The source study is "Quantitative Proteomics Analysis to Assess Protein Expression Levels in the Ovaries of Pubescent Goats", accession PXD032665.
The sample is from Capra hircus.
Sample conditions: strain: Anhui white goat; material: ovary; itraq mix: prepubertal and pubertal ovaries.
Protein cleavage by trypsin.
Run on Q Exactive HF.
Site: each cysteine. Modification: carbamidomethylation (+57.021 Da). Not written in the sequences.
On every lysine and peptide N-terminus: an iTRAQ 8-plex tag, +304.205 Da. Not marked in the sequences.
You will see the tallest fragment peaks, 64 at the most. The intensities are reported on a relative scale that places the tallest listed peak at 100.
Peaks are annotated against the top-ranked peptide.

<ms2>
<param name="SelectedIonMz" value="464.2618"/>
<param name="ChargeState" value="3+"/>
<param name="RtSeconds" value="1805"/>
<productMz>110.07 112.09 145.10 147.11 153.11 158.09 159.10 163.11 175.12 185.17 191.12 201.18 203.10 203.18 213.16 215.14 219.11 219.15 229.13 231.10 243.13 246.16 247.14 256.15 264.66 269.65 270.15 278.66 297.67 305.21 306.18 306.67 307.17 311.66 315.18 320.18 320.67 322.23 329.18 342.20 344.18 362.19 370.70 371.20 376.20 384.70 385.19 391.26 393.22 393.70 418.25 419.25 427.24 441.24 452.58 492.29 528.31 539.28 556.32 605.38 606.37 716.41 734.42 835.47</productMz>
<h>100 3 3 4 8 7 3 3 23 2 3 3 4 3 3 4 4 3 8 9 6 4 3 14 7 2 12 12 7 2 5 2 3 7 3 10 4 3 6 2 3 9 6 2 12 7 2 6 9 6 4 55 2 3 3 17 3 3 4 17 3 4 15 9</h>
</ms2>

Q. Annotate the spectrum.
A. 175.12 -> y1 +R, 246.16 -> y2 +A, 393.22 -> y3 +F, 492.29 -> y4 +V, 605.38 -> y5 +I, 734.42 -> y6 +E, 835.47 -> y7 +T, 419.25 -> b1 +N, 556.32 -> b2 +H, 278.66 -> b2++, 329.18 -> b3++ +T, 393.70 -> b4++ +E, 158.09 -> y1-NH3, 229.13 -> y2-NH3, 376.20 -> y3-NH3, 716.41 -> y6-H2O, 539.28 -> b2-NH3, 269.65 -> b2-H2O++, 270.15 -> b2-NH3++, 320.18 -> b3-H2O++, 320.67 -> b3-NH3++, 384.70 -> b4-H2O++, 385.19 -> b4-NH3++, 441.24 -> b5-H2O++, 391.26 -> a1, 528.31 -> a2, 185.17 -> IV-CO internal, 191.12 -> FA-CO internal, 203.10 -> TE-CO internal, 213.16 -> IV internal, 215.14 -> EI-CO internal, 219.11 -> FA internal, 219.15 -> VF-CO internal, 231.10 -> TE internal, 243.13 -> EI internal, 247.14 -> VF internal, 342.20 -> EIV internal, 344.18 -> TEI internal, 110.07 -> H immonium, 112.09 -> R-NH3 immonium

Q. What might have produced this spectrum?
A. {"NHTEIVFAR": "confident, 99%"}

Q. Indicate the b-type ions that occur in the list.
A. b1, b2, b3 and b4.

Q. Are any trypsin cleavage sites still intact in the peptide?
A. No missed cleavages.